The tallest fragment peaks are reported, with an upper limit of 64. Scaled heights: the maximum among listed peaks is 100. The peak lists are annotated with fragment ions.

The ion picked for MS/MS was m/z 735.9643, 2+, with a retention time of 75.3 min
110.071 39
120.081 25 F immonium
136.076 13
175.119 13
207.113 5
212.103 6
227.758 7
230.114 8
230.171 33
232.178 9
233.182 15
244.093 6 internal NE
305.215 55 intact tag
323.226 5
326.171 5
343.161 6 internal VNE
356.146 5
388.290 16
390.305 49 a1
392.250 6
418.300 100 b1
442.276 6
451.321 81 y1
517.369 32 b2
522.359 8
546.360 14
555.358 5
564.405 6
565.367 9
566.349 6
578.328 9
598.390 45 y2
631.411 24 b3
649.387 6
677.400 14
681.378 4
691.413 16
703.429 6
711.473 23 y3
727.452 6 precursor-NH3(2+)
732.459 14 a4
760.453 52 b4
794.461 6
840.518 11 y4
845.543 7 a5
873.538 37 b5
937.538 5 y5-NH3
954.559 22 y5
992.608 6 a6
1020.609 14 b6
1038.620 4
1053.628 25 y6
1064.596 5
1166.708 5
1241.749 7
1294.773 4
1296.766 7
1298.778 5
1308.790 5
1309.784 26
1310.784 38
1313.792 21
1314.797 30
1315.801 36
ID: (+304.21)-IVNELFK(+304.21)
Match confidence: 99%
Formula: C57[13C]14H117N11[15N]4O17; Precursor error: +2.5 ppm; Share of listed intensity explained: 57%; Bonds covered: 6 of 6; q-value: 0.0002; Source protein: UBX domain-containing protein 2B (UBXN2B, Q14CS0); Order not shown by the fragments: none

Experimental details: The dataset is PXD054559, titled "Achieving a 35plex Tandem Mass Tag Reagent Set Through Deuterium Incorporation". The sample was obtained from Homo sapiens. Digestion: trypsin. Tandem mass spectra were obtained by HCD.